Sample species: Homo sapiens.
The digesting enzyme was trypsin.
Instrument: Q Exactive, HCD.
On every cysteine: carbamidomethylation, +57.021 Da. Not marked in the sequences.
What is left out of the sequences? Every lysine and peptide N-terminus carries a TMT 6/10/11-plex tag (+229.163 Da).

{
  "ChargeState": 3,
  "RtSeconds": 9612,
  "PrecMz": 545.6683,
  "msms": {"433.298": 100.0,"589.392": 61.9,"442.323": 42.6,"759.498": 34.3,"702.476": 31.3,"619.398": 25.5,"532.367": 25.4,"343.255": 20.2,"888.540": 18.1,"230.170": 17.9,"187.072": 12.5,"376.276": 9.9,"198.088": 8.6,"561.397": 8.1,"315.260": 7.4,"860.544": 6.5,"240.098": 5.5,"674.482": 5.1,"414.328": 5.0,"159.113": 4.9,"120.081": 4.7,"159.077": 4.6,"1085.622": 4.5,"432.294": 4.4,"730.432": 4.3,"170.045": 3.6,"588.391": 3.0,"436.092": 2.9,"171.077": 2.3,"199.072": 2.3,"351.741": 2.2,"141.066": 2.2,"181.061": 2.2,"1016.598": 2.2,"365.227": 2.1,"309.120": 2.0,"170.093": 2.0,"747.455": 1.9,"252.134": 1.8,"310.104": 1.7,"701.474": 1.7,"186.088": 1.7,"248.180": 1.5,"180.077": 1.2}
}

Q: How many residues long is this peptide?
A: It contains 11 residues.

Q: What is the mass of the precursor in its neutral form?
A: Neutral mass: 1633.983 Da; formula: (m/z − 1.00728) × 3.

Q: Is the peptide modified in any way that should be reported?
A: None.

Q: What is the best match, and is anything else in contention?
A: LVFLGEQSVGK
Chance of being right: 99%
Other contenders: none

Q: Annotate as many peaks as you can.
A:
  120.08 F immonium
  159.08 int(GE-CO)
  187.07 int(GE)
  230.17 intact tag
  315.26 a(1)
  343.26 b(1)
  365.23 y(5)-H2O^2
  376.28 y(1)
  414.33 a(2)
  433.30 y(2)
  442.32 b(2)
  532.37 y(3)
  561.40 a(3)
  589.39 b(3)
  619.40 y(4)
  674.48 a(4)
  702.48 b(4)
  730.43 y(5)-NH3
  747.46 y(5)
  759.50 b(5)
  860.54 a(6)
  888.54 b(6)
  1016.60 b(7)
  1085.62 b(8)-H2O

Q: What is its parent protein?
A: Ras-related protein Rab-6A (RAB6A, P20340), residues 16 to 26; number of other genes with the same peptide: 1.

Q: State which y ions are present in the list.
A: y1, y2, y3, y4 and y5.